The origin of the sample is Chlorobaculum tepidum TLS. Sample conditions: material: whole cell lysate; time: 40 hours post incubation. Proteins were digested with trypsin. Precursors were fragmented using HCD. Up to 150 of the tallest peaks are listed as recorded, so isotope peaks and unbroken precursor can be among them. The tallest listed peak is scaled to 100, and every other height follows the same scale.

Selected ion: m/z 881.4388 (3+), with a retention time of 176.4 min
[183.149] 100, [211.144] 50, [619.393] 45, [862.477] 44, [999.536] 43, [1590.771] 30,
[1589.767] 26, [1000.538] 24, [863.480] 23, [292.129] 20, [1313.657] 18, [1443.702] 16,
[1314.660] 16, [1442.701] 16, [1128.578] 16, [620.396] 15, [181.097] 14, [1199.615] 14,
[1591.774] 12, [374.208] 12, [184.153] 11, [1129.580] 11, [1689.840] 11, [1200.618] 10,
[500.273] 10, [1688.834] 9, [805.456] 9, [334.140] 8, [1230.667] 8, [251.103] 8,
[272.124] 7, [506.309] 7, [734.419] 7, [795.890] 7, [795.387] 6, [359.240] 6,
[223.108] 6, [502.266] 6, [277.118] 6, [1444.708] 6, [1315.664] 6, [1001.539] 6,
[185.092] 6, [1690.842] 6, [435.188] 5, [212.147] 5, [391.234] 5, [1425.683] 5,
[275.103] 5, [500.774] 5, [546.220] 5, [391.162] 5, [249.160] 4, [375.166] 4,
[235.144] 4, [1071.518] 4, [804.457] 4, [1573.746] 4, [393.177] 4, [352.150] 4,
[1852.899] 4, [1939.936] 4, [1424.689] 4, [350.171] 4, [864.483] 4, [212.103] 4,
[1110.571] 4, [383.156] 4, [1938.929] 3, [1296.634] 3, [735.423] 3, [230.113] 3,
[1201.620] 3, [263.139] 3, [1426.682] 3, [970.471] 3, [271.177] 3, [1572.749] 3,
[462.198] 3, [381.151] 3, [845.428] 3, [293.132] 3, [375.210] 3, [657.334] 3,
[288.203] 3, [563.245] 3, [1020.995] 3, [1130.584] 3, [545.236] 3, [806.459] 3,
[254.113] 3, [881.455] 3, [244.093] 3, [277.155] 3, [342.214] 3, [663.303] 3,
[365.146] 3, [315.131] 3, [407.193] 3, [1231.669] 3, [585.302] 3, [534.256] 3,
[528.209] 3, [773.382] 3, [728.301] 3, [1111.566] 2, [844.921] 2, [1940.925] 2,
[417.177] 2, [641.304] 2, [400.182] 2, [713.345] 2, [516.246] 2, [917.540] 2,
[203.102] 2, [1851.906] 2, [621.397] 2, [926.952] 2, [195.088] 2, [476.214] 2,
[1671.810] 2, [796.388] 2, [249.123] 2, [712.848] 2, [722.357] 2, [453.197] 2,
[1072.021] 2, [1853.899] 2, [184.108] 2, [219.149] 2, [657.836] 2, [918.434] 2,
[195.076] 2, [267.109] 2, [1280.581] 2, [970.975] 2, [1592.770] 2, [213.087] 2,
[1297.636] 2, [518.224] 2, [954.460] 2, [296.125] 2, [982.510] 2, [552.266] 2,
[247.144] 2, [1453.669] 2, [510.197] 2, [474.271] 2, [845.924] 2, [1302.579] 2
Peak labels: 288.203 y2, 359.240 y3, 506.309 y4, 619.393 y5, 734.419 y6, 805.456 y7, 862.477 y8, 999.536 y9, 500.273 y9(2+), 1128.578 y10, 1199.615 y11, 1313.657 y12, 657.334 y12(2+), 1442.701 y13, 1589.767 y14, 795.387 y14(2+), 1688.834 y15, 844.921 y15(2+), 1851.906 y16, 1938.929 y17, 211.144 b2, 374.208 b3, 502.266 b4, 954.460 b8, 271.177 y2-17, 342.214 y3-17, 982.510 y9-17, 1110.571 y10-18, 1296.634 y12-17, 1424.689 y13-18, 712.848 y13-18(2+), 713.345 y13-17(2+), 1572.749 y14-17, 1671.810 y15-17, 585.302 b5-18, 773.382 b7-18, 183.149 a2, 474.271 a4, 185.092 int. TT-18, 195.088 int. HG, 203.102 int. TT, 212.103 int. QT-18, 219.149 int. VF-28, 223.108 int. SY-28, 230.113 int. QT, 235.144 int. YV-28, 244.093 int. EN, 247.144 int. VF, 249.123 int. FE-28, 249.160 int. IY-28, 251.103 int. SY, 263.139 int. YV, 267.109 int. EH, 277.118 int. FE, 277.155 int. IY, 292.129 int. YQ, 315.131 int. ENA, 334.140 int. TSY-18, 350.171 int. SYV, 352.150 int. TSY, 375.166 int. YQT-18, 381.151 int. HGAD, 391.162 int. FEN, 393.177 int. YQT, 453.197 int. TTSY, 462.198 int. FENA, 184.153 a2 M+1, 212.147 b2 M+1, 293.132 int. YQ M+1, 375.210 b3 M+1, 500.774 y9(2+) M+1, 620.396 y5 M+1, 621.397 y5 M+2, 657.836 y12(2+) M+1, 735.423 y6 M+1, 795.890 y14(2+) M+1, 796.388 y14(2+) M+2, 806.459 y7 M+1, 845.428 y15(2+) M+1, 845.924 y15(2+) M+2, 863.480 y8 M+1, 864.483 y8 M+2, 1000.538 y9 M+1, 1001.539 y9 M+2, 1111.566 y10-18 M+1, 1129.580 y10 M+1, 1130.584 y10 M+2, 1200.618 y11 M+1, 1201.620 y11 M+2, 1297.636 y12-17 M+1, 1314.660 y12 M+1, 1315.664 y12 M+2, 1425.683 y13-18 M+1, 1426.682 y13-18 M+2, 1443.702 y13 M+1, 1444.708 y13 M+2, 1573.746 y14-17 M+1, 1590.771 y14 M+1, 1591.774 y14 M+2, 1592.770 y14 M+3, 1689.840 y15 M+1, 1690.842 y15 M+2, 1852.899 y16 M+1, 1853.899 y16 M+2, 1939.936 y17 M+1, 1940.925 y17 M+2
Suggested sequence: PIYQTTSYVFENAEHGADLFALR
P(correct): 90%
Modifications: none
Molecular formula: C121H176N30O37
Bond coverage: 19 of 22
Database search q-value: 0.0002
Source protein: O-acetylhomoserine (Thiol)-lyase (cysD, Q8KES8)
Position in protein: 30-52